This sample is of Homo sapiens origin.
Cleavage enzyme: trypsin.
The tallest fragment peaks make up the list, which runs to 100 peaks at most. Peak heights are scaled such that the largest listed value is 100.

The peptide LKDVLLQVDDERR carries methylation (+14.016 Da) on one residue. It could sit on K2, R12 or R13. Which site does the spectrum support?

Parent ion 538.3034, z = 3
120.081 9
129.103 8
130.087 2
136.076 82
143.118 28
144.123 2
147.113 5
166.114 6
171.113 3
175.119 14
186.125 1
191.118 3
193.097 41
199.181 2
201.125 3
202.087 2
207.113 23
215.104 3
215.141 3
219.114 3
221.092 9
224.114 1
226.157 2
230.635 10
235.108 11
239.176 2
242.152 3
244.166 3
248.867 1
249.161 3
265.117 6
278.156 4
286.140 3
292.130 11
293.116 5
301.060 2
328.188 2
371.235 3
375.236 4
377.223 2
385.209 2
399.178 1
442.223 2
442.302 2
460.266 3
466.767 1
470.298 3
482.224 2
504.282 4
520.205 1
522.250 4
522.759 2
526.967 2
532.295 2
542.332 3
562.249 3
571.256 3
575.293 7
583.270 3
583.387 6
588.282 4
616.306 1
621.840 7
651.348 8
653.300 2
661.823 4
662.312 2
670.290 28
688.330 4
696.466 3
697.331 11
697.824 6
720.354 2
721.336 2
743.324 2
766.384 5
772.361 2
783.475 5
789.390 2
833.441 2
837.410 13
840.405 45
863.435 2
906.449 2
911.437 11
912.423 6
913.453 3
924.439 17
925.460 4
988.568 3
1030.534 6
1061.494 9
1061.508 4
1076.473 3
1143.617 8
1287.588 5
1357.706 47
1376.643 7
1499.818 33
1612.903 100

The site is K2: LK[Methyl]DVLLQVDDERR. Judged by y3++ at 230.635, y9 at 1143.617 and y11 at 1357.706, the fit is to K2 and not to R12. Placement on K2 fits y1 at 175.119, y3++ at 230.635 and y11 at 1357.706; placement on R13 does not.

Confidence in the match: 0.90
Fragment matches: 175.12: y1 +R | 166.11: y2++ +R | 460.27: y3 +E | 230.64: y3++ | 575.29: y4 +D | 789.39: y6 +VD | 1030.53: y8 +LQ | 1143.62: y9 +L | 621.84: y10++ +V | 1357.71: y11 +D | 1499.82: y12 +K[Methyl] | 371.24: b3 +LK[Methyl]D | 470.30: b4 +V | 583.39: b5 +L | 696.47: b6 +L | 772.36: y6-NH3 | 239.18: b2-NH3 | 442.30: a4 | 532.30: parent-H2O+++ | 1612.90: parent | 328.19: internal DVL